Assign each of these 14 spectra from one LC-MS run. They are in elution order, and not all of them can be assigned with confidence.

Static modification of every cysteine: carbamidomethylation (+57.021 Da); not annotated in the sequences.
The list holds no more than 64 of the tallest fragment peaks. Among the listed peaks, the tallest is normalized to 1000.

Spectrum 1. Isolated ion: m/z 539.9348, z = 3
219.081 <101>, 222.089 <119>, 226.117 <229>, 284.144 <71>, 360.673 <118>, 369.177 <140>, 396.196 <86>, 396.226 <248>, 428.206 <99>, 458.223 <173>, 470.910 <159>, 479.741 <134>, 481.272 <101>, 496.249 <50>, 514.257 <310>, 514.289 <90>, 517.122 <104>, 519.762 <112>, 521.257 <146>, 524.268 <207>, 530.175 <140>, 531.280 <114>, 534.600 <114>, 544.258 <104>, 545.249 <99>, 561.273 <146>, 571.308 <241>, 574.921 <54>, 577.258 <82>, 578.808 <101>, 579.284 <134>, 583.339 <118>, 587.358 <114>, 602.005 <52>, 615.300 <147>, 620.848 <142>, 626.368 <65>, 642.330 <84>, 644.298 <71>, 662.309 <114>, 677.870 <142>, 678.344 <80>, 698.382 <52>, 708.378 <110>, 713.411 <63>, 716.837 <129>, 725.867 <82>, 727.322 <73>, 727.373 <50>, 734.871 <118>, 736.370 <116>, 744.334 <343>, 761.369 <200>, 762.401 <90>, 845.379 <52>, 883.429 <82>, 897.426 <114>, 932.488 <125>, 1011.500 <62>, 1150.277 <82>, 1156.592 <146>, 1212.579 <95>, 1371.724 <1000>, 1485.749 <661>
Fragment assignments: y4 (531.280); y6 (761.369); y10 (1156.592); y10++ (578.808); y12 (1371.724); b7 (744.334); b9++ (479.741); b10++ (544.258); y4-NH3 (514.257); y5-H2O (642.330); y13-H2O++ (734.871); b7-NH3 (727.322); a2 (219.081); int PQGL (396.226)
Hits:
* MDSKPQGLTEQQQK	0.90
Mods: none
Elemental formula: C66H112N20O25S
Precursor error: -0.2 ppm
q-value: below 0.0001

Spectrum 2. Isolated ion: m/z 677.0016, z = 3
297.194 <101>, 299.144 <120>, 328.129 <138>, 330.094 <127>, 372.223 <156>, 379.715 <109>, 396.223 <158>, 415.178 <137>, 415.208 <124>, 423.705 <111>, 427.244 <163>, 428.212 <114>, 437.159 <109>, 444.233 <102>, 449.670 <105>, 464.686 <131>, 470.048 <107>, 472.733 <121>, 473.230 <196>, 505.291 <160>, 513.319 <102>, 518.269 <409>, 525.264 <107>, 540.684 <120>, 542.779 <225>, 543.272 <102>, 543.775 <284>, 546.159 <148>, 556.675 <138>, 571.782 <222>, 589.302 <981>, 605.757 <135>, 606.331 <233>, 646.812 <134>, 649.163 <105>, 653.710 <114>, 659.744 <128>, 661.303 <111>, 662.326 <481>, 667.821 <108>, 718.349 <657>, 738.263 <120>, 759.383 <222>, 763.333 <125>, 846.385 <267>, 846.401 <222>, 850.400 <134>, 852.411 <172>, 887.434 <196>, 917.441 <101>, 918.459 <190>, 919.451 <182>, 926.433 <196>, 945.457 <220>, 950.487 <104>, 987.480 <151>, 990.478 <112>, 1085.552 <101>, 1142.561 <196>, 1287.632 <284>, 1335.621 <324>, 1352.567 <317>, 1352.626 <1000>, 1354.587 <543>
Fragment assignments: y5 (518.269); y6 (589.302); y7 (718.349); y8 (846.401); y8++ (423.705); y9 (917.441); y11 (1085.552); y11++ (543.272); y12 (1142.561); y12++ (571.782); b7 (662.326); b8 (759.383); b9 (887.434); b10++ (472.733); b5-H2O (444.233); b10-H2O (926.433); int PGAVA (396.223); int PGAVAE (525.264)
Hits:
* HPGAVAEPQGPAAQEASANAR	0.90
Mods: none
Elemental formula: C84H133N29O30
Precursor error: +2.8 ppm
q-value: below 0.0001

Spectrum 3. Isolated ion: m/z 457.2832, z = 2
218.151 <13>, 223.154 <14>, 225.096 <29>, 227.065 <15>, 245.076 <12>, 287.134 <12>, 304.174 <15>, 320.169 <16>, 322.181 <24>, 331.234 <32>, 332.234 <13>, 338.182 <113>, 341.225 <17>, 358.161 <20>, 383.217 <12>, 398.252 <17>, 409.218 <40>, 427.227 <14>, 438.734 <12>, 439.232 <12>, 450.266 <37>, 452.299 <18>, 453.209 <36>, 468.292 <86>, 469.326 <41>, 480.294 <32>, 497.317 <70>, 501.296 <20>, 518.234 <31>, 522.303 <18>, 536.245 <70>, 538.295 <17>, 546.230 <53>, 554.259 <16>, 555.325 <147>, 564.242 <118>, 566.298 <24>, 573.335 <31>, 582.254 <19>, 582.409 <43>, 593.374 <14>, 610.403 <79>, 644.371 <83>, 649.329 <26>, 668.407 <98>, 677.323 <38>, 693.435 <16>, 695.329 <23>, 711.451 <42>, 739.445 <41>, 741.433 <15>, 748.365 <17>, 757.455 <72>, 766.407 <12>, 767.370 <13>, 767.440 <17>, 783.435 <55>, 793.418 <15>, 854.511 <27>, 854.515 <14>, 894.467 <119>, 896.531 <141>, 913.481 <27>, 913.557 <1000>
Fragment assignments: y5 (573.335); y6 (644.371); y7 (757.455); b4 (398.252); b5 (497.317); b6 (610.403); b7 (739.445); y2-NH3 (287.134); y5-H2O (555.325); b5-NH3 (480.294); b6-NH3 (593.374); a5 (469.326); a6 (582.409); a7 (711.451); prec (913.557)
Hits:
* RLAGVIER	0.99
Mods: none
Elemental formula: C39H72N14O11
Precursor error: +1.5 ppm
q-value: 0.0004
Apparently also in the isolation window: EDLSHLAK (2+, m/z 456.74): y2 (218.151); b2 (245.076); y3 (331.234); b3 (358.161); y4 (468.292); b5 (582.254); y6 (668.407); y7 (783.435)

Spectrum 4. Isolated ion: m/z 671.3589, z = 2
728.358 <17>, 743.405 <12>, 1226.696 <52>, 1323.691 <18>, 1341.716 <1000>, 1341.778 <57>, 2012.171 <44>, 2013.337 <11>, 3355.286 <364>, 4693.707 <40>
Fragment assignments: y7 (743.405); y11 (1226.696); b6 (728.358); prec (1341.716)
Hits:
* DLVRDEPGVSVR	0.90
Mods: none
Elemental formula: C56H96N18O20
Precursor error: -1.2 ppm
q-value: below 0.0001

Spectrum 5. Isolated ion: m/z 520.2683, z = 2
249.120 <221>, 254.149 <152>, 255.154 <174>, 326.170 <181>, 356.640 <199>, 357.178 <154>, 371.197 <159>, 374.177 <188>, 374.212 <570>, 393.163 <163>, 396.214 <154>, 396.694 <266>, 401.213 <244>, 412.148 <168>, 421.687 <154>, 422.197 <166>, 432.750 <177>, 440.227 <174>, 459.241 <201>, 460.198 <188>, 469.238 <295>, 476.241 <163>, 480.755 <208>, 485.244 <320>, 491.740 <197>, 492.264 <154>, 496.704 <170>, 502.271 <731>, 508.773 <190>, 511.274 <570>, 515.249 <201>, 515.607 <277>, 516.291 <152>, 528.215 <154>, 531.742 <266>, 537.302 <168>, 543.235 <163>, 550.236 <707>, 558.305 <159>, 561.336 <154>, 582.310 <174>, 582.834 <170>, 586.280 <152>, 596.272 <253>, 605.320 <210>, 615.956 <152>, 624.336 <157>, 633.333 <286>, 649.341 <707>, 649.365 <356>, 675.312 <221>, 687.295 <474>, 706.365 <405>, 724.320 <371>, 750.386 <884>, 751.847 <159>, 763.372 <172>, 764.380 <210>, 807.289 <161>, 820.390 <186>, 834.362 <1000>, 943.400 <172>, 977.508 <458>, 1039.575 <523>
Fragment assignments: y4 (374.212); y5 (502.271); y6 (649.341); y7 (750.386); y5-NH3 (485.244); y8-H2O++ (440.227); y9-NH3++ (476.241); prec-H2O++ (511.274)
Hits:
* AAFTFQGAAR	0.90
Mods: none
Elemental formula: C47H70N14O13
Precursor error: -2.5 ppm
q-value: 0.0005

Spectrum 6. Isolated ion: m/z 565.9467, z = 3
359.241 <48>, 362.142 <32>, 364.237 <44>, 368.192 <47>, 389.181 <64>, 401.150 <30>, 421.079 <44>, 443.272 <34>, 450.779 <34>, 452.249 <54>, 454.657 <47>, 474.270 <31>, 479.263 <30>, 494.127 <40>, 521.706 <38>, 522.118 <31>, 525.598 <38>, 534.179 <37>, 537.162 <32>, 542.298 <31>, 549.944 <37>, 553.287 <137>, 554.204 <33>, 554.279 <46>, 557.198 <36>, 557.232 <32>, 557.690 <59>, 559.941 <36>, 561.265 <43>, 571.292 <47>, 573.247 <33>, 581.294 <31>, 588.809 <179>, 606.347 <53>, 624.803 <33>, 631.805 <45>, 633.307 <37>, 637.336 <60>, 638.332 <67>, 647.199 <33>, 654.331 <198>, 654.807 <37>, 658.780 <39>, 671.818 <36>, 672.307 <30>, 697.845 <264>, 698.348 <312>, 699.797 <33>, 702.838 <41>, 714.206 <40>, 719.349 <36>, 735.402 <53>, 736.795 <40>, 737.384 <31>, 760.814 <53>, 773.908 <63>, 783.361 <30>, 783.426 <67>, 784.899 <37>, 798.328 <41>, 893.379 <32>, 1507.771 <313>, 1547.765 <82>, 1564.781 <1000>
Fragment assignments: y4 (606.347); y5 (735.402); y5++ (368.192); y8++ (553.287); y9++ (588.809); y10++ (654.331); y11++ (697.845); y12 (1507.771); y13 (1564.781); b4 (389.181); y13-NH3 (1547.765); y13-H2O++ (773.908); b6-H2O (573.247); prec-H2O+++ (559.941); y11++ isotope (698.348)
Hits:
* MGLSMAQLEEQFRR	0.99
Mods: none
Elemental formula: C71H118N22O22S2
Precursor error: -2.9 ppm
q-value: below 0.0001

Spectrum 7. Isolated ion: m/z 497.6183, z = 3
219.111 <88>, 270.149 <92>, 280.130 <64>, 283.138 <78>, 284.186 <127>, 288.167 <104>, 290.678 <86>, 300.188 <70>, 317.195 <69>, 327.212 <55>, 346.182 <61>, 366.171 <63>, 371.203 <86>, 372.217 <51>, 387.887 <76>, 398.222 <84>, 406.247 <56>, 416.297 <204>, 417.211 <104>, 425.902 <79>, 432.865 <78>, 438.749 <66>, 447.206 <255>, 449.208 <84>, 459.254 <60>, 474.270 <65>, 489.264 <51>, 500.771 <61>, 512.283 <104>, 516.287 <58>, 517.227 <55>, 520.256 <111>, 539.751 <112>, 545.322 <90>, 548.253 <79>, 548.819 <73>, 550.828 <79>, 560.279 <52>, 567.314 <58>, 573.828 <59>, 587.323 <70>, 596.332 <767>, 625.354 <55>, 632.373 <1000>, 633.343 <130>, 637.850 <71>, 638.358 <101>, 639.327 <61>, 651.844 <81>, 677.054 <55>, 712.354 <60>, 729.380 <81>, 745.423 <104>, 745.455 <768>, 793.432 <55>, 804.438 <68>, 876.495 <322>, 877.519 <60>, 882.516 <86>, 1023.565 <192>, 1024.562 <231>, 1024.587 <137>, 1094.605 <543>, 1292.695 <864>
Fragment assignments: y3 (416.297); y5 (632.373); y6 (745.455); y7 (876.495); y7++ (438.749); y8 (1023.565); y8++ (512.283); y9 (1094.605); y10++ (596.332); y11 (1292.695); b3 (300.188); y10-H2O++ (587.323); y11-H2O++ (637.850); int AF (219.111); int TPAF (417.211); int PAFM (447.206); y11-H2O++ isotope (638.358); y8 isotope (1024.562)
Hits:
* VVTPAFMISELKR	0.99
Mods: none
Elemental formula: C68H115N17O18S
Precursor error: +0.3 ppm
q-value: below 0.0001

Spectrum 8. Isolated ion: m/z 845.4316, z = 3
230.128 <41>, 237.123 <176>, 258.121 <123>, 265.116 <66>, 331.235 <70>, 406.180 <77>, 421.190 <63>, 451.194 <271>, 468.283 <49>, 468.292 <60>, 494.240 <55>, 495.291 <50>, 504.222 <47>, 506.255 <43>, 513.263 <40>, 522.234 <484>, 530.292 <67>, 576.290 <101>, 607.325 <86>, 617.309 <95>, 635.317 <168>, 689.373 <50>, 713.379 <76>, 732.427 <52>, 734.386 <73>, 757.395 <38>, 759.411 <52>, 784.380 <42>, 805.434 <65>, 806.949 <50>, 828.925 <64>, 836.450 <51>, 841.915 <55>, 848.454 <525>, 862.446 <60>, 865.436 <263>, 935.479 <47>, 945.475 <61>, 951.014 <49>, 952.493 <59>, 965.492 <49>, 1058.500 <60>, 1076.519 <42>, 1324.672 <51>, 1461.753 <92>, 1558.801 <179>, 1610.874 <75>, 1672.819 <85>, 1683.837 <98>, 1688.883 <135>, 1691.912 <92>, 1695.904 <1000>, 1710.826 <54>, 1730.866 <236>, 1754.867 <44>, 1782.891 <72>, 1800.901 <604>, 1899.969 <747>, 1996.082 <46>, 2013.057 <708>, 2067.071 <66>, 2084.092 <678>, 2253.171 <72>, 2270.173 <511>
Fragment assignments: y3 (331.235); y4 (468.292); y13 (1461.753); y14 (1558.801); y16++ (865.436); y17 (1800.901); y18 (1899.969); y19 (2013.057); y20 (2084.092); y21 (2270.173); y21+++ (757.395); b2 (265.116); b3 (451.194); b4 (522.234); b5 (635.317); b6 (734.386); b8 (862.446); y17-H2O (1782.891); y20-NH3 (2067.071); b4-H2O (504.222); b5-H2O (617.309); a2 (237.123); a4 (494.240); a5 (607.325); int GNPH (406.180)
Hits:
* TYWAIVAGNPHPTEGVMELHLAK	0.99
Mods: none
Elemental formula: C116H176N30O32S
Precursor error: -2.3 ppm
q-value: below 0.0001

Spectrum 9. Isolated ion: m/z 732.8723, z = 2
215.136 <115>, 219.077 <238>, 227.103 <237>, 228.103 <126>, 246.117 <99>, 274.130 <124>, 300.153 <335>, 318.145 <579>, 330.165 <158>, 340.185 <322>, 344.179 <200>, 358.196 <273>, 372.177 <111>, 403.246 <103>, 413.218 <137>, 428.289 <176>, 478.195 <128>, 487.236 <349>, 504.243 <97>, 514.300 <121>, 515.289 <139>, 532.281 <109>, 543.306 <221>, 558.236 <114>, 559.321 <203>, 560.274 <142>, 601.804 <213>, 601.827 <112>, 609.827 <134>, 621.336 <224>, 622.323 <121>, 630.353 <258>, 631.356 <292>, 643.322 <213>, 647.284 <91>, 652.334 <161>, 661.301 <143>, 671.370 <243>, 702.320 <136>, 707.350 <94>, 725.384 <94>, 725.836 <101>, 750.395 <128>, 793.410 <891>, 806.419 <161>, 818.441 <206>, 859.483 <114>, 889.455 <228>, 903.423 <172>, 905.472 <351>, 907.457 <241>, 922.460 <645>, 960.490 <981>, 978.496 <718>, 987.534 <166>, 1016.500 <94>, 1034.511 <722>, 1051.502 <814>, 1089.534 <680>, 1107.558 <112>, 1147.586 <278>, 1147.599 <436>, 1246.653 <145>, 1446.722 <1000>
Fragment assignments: y4 (428.289); y5 (543.306); y6 (671.370); y7 (818.441); y8 (905.472); y9 (1034.511); y10 (1147.599); y11 (1246.653); b2 (219.077); b3 (318.145); b5 (560.274); y9-H2O (1016.500); b4-H2O (413.218); a5 (532.281); int LES (330.165); int SFQD (478.195); int FQDL (504.243)
Hits:
* SMVLESFQDLAPK	0.99
Mods: none
Elemental formula: C65H105N15O21S
Precursor error: -2.0 ppm
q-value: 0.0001
Apparently also in the isolation window: GIEIEEYAAELAR (2+, m/z 732.37): b3 (300.153); y5 (559.321); y6 (630.353); y8 (922.460); y9 (1051.502)

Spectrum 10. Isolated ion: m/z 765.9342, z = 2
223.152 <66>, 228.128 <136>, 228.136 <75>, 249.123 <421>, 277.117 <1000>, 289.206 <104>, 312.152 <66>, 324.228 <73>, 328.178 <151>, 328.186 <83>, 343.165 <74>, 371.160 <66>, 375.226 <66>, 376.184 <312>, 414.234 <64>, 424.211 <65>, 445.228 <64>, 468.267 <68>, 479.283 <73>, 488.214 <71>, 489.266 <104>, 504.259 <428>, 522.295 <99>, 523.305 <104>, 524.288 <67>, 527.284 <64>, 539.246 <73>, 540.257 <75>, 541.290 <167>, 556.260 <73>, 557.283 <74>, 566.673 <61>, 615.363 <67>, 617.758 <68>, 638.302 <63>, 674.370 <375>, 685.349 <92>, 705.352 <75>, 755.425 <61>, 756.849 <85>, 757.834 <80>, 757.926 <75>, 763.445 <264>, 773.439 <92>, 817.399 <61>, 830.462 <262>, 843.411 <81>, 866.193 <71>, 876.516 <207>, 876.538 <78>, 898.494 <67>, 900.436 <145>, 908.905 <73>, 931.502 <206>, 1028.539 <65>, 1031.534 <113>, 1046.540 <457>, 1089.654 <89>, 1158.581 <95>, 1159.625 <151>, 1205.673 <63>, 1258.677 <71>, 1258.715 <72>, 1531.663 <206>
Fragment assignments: y4 (522.295); y6 (763.445); y7 (876.538); y10 (1089.654); b2 (228.136); b4-H2O (424.211); b6-NH3 (539.246); b7-NH3 (638.302)
Hits:
* VQVDGGVLQIYALR	0.90
Mods: none
Elemental formula: C69H115N19O20
Precursor error: -1.8 ppm
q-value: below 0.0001

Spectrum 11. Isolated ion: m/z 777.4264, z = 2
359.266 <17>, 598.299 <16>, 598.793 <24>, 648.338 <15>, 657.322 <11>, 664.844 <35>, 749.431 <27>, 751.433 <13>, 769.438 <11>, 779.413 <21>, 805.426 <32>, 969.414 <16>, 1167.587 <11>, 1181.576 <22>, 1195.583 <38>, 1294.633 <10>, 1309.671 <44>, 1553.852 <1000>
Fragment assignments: y3 (359.266); y6 (805.426); b7 (749.431); b10 (1195.583); b10++ (598.299); y11-H2O (1309.671); prec (1553.852)
Hits:
* LLPRPGDWMEVLK	0.60

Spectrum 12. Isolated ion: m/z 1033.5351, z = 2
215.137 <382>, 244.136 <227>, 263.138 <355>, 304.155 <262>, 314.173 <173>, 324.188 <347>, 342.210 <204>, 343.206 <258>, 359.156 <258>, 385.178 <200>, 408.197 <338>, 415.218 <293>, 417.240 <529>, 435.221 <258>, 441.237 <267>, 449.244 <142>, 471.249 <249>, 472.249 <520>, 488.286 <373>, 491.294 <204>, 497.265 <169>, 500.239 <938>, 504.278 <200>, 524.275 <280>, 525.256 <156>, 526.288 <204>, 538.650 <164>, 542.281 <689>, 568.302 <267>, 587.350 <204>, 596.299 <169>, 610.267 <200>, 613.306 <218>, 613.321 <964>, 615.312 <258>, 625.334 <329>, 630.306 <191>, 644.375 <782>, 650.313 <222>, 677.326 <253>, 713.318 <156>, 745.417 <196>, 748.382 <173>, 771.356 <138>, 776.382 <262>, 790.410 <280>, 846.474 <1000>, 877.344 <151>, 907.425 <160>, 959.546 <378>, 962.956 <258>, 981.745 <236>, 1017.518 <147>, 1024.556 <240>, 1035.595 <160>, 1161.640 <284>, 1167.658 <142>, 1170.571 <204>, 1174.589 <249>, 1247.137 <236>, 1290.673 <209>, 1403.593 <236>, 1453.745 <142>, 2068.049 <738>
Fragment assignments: y3 (417.240); y4 (488.286); y5 (587.350); y6 (644.375); y7 (745.417); y8 (846.474); y9 (959.546); y11 (1161.640); y12 (1290.673); y13 (1453.745); b4 (471.249); b5 (542.281); b6 (613.321); b7 (776.382); b3-H2O (324.188); b5-H2O (524.275); a2 (215.137); a7 (748.382); int ALE (314.173)
Hits:
* ELVEAAYETTLTTGVALER	0.99
Mods: none
Elemental formula: C90H148N22O33
Precursor error: -1.1 ppm
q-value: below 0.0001

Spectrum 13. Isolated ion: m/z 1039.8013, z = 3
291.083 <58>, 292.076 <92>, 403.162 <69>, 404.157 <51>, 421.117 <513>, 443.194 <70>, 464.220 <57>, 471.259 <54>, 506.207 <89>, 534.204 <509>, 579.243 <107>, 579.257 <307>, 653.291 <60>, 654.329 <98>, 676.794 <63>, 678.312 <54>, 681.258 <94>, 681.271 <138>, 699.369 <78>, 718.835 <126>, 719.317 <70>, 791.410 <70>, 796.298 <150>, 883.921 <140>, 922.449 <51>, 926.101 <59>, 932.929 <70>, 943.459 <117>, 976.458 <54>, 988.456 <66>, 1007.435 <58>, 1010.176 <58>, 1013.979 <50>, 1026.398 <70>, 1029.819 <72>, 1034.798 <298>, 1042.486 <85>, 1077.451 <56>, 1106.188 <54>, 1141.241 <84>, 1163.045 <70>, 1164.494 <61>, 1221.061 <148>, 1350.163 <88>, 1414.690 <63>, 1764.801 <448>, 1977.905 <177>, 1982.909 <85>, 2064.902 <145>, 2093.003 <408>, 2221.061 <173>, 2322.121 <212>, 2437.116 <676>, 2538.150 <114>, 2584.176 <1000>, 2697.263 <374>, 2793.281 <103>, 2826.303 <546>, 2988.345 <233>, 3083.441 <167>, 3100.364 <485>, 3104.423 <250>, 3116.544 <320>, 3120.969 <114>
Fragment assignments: y4 (464.220); y5 (579.257); y6 (678.312); y7 (791.410); y17++ (932.929); y20 (2221.061); y21 (2322.121); y22 (2437.116); y23 (2584.176); y24 (2697.263); y25 (2826.303); b2 (292.076); b3 (421.117); b4 (534.204); b5 (681.271); b6 (796.298); b8 (1026.398); b18-H2O (2064.902); a4 (506.207); int CEL (403.162)
Hits:
* MCELFDTELNVSDKPMTADELVDAMSR	0.90
Mods: only the fixed ones
Elemental formula: C129H209N33O48S4
Precursor error: +0.3 ppm
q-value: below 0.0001

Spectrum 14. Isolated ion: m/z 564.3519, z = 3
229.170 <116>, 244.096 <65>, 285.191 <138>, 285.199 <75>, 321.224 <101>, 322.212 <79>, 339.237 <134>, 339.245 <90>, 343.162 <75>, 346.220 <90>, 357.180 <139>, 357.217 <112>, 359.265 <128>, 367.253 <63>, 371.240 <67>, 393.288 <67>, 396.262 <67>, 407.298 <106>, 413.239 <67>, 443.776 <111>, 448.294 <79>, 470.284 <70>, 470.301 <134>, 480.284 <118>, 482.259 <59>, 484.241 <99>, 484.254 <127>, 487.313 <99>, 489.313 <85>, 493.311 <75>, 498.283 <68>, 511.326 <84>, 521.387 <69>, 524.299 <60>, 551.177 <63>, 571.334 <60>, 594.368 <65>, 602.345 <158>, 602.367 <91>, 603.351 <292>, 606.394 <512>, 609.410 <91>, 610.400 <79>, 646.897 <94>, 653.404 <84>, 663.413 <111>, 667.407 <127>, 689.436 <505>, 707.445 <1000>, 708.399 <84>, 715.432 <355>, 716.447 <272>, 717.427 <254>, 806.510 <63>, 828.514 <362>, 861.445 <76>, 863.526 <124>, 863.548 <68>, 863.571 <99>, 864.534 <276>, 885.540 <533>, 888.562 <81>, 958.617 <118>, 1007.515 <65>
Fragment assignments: y3 (359.265); y5 (602.345); y6 (715.432); y7 (828.514); y8 (885.540); b3 (339.237); b5 (493.311); b6 (606.394); b7 (707.445); b8 (806.510); b9 (863.526); y4-NH3 (470.301); b3-H2O (321.224); b3-NH3 (322.212); b7-H2O (689.436); b10-H2O (958.617); int DQV (343.162)
Hits:
* KPIPGLTVGLIDQVLK	0.99
Mods: none
Elemental formula: C79H139N19O21
Precursor error: -3.2 ppm
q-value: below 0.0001

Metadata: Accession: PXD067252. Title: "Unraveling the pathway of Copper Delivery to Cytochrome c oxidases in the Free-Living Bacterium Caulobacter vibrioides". The sample is from Caulobacter vibrioides NA1000. Sample details: strain: NA1000; material: whole cells. The digesting enzyme was trypsin. MS used: timsTOF Pro.